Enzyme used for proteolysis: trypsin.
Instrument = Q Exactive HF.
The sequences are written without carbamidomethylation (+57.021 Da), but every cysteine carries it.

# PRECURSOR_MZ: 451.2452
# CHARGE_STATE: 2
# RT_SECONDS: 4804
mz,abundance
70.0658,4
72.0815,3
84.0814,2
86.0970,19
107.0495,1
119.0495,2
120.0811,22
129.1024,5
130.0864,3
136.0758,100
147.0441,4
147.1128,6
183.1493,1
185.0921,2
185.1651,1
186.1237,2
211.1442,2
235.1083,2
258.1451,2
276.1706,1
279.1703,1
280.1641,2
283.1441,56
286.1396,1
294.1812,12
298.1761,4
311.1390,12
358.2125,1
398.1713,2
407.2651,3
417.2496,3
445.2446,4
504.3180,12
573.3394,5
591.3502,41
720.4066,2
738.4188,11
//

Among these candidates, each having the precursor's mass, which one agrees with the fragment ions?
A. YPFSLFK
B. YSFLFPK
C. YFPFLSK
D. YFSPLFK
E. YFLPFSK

Result: D, YFSPLFK.

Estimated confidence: very high
Annotation:
- imm P, 70.0658
- imm K-NH3, 84.0814
- imm L/I, 86.0970
- imm F, 120.0811
- y_1-H2O, 129.1024
- y_1-NH3, 130.0864
- imm Y, 136.0758
- y_1, 147.1128
- internal-PL-CO, 183.1493
- internal-SP, 185.0921
- internal-PL, 211.1442
- internal-FS, 235.1083
- y_2-H2O, 276.1706
- internal-SPL-H2O, 280.1641
- a_2, 283.1441
- y_2, 294.1812
- internal-SPL, 298.1761
- b_2, 311.1390
- internal-PLF, 358.2125
- b_3, 398.1713
- y_3, 407.2651
- internal-FSPL, 445.2446
- y_4, 504.3180
- y_5-H2O, 573.3394
- y_5, 591.3502
- y_6-H2O, 720.4066
- y_6, 738.4188